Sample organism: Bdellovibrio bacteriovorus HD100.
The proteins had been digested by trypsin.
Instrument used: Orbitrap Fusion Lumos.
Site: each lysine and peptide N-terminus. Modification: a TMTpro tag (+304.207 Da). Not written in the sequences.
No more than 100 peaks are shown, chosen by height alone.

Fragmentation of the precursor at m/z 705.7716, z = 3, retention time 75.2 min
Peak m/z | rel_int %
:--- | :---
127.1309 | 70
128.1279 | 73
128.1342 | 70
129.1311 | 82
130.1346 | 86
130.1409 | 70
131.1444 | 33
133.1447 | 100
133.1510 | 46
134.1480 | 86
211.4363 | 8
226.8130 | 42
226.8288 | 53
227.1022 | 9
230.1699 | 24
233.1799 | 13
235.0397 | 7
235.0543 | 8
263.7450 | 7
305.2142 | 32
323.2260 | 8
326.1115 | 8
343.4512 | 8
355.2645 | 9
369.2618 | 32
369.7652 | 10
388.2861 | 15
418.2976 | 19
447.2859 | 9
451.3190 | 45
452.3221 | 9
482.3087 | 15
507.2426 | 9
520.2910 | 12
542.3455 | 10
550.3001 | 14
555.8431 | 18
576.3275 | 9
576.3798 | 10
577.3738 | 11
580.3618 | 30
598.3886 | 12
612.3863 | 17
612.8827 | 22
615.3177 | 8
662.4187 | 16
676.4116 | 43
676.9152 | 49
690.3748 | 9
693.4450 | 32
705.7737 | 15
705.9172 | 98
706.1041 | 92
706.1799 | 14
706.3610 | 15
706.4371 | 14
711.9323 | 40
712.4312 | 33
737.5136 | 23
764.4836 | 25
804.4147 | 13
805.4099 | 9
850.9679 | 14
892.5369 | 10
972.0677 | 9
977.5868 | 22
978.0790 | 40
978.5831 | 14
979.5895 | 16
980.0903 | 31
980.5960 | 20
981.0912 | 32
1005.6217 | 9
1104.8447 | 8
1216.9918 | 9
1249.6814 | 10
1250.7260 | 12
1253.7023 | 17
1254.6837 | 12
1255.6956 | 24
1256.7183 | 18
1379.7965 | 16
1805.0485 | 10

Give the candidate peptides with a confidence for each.
KPEFLQAIEK, very high, 99%

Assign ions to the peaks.
reporter (133.1447), reporter (134.1480), reporter (130.1346), reporter (129.1311), reporter (128.1279), reporter (127.1309), reporter (128.1342), reporter (130.1409), b6^2 iso1 (676.9152), reporter (133.1510), y1 (451.3190), b6^2 (676.4116), b7^2 (711.9323), b7^2 iso1 (712.4312), reporter (131.1444), tag ion (305.2142), b1^2 (369.2618), y3 (693.4450), y2 (580.3618), y4 (764.4836), b1 (737.5136), b5^2 iso1 (612.8827), b4^2 (555.8431), b5^2 (612.3863), parent^3 (705.7737), b3^2 (482.3087), b1^2 iso1 (369.7652), y5 (892.5369), y1 iso1 (452.3221), y6 (1005.6217)

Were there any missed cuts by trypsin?
Zero.

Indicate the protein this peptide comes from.
ATP-dependent DNA helicase RecQ (recQ, Q6MP76), residues 119 to 128.

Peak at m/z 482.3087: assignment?
Peak m/z 482.3087 -> b3^2: the first 3 residues (KPE), charge 2+.